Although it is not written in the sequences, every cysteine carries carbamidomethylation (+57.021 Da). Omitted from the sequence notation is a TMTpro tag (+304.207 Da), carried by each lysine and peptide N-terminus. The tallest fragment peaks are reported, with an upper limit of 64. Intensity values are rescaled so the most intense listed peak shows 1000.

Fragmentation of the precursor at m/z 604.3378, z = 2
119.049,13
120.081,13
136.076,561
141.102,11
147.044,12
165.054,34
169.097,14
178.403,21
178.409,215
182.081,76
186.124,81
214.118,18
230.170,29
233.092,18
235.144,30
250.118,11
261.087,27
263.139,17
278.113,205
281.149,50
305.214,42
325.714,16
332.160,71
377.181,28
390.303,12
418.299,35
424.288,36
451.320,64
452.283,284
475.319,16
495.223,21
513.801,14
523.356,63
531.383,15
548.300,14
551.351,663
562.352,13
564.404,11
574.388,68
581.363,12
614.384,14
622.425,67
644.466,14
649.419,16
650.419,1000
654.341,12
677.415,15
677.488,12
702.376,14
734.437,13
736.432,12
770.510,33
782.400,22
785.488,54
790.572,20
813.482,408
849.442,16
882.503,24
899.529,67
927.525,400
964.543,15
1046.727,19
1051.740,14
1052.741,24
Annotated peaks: [(182.081, "y1 +Y"), (281.149, "y2 +V"), (452.283, "b1 +F"), (551.351, "b2 +V"), (650.419, "b3 +V"), (813.482, "b4 +Y"), (927.525, "b5 +N"), (263.139, "y2-H2O"), (377.181, "y3-H2O"), (424.288, "a1"), (523.356, "a2"), (622.425, "a3"), (785.488, "a4"), (899.529, "a5"), (186.124, "int. NV-CO"), (214.118, "int. NV"), (250.118, "int. YN-CO"), (278.113, "int. YN"), (120.081, "F immonium"), (136.076, "Y immonium"), (305.214, "intact tag")]
Plausible peptides:
  FVVYNVY, probability 99%
Chemical formula: C54[13C]7H87N9[15N]2O14 | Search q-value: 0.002 | Protein: Sorting nexin-27 (SNX27, Q96L92) | Species: Homo sapiens | Measured neutral mass: 1206.661 Da | Cleavage: one end was not made by the enzyme | Order not shown by the fragments: none

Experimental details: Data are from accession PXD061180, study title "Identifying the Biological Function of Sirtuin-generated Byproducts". Sample from Homo sapiens. Conditions of this sample: strain: HCT116; material: cell lysate; extract: soluble fraction after 48-58 °C heat gradient; multiplexed treatments: water control, O-acetyl-ADP-ribose, ADP-ribose, nicotinamide, NAD, AMP (1 mM each). Proteins were cut into peptides with trypsin. Fragment spectra were generated by HCD and measured on Orbitrap Fusion Lumos.